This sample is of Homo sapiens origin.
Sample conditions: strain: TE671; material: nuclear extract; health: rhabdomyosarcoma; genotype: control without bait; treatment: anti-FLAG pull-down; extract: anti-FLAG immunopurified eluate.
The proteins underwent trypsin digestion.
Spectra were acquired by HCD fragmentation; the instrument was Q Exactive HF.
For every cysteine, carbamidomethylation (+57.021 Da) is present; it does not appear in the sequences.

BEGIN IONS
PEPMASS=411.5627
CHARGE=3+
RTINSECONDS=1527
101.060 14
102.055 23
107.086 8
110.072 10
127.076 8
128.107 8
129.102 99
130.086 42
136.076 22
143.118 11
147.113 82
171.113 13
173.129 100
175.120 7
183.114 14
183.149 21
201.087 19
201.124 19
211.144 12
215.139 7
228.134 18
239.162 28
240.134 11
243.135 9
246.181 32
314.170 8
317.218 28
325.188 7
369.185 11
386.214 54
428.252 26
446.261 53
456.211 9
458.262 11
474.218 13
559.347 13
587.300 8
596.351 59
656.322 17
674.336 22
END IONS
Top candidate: TTLDDKLLGEK
Estimated confidence: 90%
Mods: none; Precursor error: +0.2 ppm; Share of listed intensity explained: 39%; Bond coverage: 3 of 10; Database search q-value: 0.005; Protein: Phosducin-like protein (PDCL, Q13371); Protein positions: 2-12; Protein's organism: Homo sapiens; Precursor neutral mass: 1231.666 Da
Peak assignments:
  102.06 immonium E
  129.10 y1-H2O+
  130.09 y1-NH3+
  147.11 y1+
  428.25 y4-H2O+
  446.26 y4+
  559.35 y5+
  656.32 b6-H2O+
  674.34 b6+